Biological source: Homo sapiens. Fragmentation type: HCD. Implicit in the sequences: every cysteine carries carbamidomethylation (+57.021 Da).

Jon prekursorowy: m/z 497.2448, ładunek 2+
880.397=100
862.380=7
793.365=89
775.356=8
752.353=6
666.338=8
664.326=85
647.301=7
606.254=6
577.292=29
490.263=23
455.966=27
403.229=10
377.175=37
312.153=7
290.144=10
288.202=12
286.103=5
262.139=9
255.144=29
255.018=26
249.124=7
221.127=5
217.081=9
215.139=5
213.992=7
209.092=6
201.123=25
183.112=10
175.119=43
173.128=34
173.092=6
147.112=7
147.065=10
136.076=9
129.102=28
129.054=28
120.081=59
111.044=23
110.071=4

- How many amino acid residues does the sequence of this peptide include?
  Residue count: 9.

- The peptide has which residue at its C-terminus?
  Residue: arginine (R).

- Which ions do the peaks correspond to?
  173.128  a2
175.119  y1
183.112  b2-H2O
201.123  b2
217.081  internal-SE
290.144  y2
312.153  b3-H2O
377.175  y3
490.263  y4
577.292  y5
647.301  y6-NH3
664.326  y6
775.356  y7-H2O
793.365  y7
862.380  y8-H2O
880.397  y8

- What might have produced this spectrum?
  {"ISESSISDR": "99%"}

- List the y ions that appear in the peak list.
  y1, y2, y3, y4, y5, y6, y7 and y8.

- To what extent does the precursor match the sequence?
  A theoretical m/z of 497.2460 puts the error at -2.4 ppm.

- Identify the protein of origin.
  RING finger and SPRY domain-containing protein 1 (RSPRY1, Q96DX4), residues 263 to 271.

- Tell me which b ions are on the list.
  b2.